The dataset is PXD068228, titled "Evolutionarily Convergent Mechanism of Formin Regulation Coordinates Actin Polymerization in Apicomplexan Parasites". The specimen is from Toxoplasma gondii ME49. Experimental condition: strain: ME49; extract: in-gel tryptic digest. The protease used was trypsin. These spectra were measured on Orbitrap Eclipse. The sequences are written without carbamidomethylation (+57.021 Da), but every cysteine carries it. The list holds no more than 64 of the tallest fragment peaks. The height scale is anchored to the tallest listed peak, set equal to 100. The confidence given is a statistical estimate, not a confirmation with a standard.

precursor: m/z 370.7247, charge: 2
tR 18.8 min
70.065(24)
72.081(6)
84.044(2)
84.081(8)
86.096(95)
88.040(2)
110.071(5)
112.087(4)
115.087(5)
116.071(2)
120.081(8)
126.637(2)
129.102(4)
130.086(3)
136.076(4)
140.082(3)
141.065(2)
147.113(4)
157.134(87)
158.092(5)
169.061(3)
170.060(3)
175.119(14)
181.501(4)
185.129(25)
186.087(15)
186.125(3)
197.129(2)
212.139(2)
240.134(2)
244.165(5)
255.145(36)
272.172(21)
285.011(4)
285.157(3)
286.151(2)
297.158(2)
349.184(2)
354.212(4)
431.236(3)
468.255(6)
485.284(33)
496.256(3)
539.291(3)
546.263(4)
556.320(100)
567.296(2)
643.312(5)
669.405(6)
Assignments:
- y1, 175.12
- y2, 272.17
- y4, 485.28
- y5, 556.32
- y6, 669.41
- b2, 185.13
- y1-17, 158.09
- y2-17, 255.15
- y3-17, 354.21
- y4-17, 468.26
- y5-17, 539.29
- a2, 157.13
- internal AN, 186.09
- internal VP, 197.13
- internal ANV, 285.16
- immonium P, 70.07
- immonium V, 72.08
- immonium L/I, 86.10
- immonium R-17, 112.09
Match: ALANVPR - 99%
Modifications: none
Mass error: +1.0 ppm
Share of listed intensity explained: 82%
Bond coverage: 5 of 6
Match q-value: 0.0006
Protein match: Preprotein translocase subunit Sec66 (TGME49_224960, S8F0K5)
Order not shown by the fragments: N4-V5